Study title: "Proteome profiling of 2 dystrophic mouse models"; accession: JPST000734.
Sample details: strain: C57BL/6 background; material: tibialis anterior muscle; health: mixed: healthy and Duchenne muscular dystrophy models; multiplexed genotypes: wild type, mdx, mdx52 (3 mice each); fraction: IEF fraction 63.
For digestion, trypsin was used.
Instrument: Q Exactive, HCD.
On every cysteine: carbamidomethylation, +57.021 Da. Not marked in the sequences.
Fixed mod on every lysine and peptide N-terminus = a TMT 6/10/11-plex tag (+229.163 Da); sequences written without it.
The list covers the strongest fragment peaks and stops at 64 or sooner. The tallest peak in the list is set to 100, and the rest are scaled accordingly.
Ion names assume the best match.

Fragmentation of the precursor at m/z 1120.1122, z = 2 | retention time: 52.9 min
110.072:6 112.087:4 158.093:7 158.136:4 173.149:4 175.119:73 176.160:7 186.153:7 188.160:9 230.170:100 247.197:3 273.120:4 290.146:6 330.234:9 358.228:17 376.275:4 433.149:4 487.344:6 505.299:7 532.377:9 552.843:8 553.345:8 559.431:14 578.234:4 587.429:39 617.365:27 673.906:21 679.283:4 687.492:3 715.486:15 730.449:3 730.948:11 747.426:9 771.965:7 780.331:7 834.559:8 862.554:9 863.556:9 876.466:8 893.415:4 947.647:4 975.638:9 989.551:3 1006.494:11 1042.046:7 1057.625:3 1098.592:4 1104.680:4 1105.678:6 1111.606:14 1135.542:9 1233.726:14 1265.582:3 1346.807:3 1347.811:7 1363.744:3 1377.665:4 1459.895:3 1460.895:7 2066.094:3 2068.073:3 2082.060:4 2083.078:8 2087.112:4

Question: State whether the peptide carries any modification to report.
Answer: No, none.

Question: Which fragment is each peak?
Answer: 175.119 -> y1+, 290.146 -> y2+, 578.234 -> y4+, 679.283 -> y5+, 780.331 -> y6+, 893.415 -> y7+, 1006.494 -> y8+, 1135.542 -> y9+, 1377.665 -> y11+, 587.429 -> b1+, 715.486 -> b2+, 862.554 -> b3+, 975.638 -> b4+, 1104.680 -> b5+, 1233.726 -> b6+, 1346.807 -> b7+, 673.906 -> b7++, 1459.895 -> b8+, 730.449 -> b8++, 158.093 -> y1-NH3+, 273.120 -> y2-NH3+, 433.149 -> y3-NH3+, 771.965 -> b9-H2O++, 559.431 -> a1+, 687.492 -> a2+, 834.559 -> a3+, 947.647 -> a4+, 1111.606 -> parent-NH3++, 112.087 -> imm. R-NH3, 230.170 -> cleaved tag, 863.556 -> b3+ iso1

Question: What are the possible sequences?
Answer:
1) KQFLEELLTTQCDR - 0.99

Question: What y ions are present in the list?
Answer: y1, y2, y4, y5, y6, y7, y8, y9 and y11.

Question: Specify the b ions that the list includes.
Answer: b1, b2, b3, b4, b5, b6, b7 and b8.